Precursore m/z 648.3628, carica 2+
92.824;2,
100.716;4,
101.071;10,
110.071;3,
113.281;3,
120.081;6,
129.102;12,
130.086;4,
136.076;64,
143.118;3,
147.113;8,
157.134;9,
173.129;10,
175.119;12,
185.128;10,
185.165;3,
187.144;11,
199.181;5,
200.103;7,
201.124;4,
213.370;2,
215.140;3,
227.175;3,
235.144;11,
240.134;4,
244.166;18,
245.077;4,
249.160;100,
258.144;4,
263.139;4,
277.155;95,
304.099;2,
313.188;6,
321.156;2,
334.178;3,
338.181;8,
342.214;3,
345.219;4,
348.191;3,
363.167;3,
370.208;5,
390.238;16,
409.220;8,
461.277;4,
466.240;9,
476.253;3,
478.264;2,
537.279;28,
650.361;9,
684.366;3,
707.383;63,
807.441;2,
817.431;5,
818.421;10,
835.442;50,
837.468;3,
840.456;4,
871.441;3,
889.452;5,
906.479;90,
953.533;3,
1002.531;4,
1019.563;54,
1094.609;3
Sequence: YLIAQGIAQYR - highly likely, 90%
Mods: none
Chemical formula: C60H94N16O16
Bonds covered: 9 of 10
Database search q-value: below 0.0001
Order not shown by the fragments: Y1-L2
Ion assignments: 101.07 -> imm Q, 136.08 -> imm Y, 157.13 -> int. IA-CO, 175.12 -> y1, 185.13 -> int. IA, 199.18 -> int. LI-CO, 200.10 -> int. AQ, 227.18 -> int. LI, 249.16 -> a2, 277.16 -> b2, 313.19 -> int. IAQ, 321.16 -> y2-NH3, 338.18 -> y2, 363.17 -> int. AQY, 370.21 -> int. IAQG, 390.24 -> b3, 461.28 -> b4, 466.24 -> y3, 476.25 -> int. IAQY, 537.28 -> y4, 650.36 -> y5, 707.38 -> y6, 818.42 -> y7-NH3, 835.44 -> y7, 889.45 -> y8-NH3, 906.48 -> y8, 1002.53 -> y9-NH3, 1019.56 -> y9

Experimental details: Source organism: Maribacter sp. MAR_2009_72. Experimental condition: strain: MAR_2009_72 (DSM 29384); material: cells; medium: HaHa_100V with 0.3 g/L casamino acids; treatment: galactose; dose: 2 g/L; time: harvest at OD600 0.25. Cleavage enzyme: trypsin. Instrument: Q Exactive HF (fragmentation by HCD).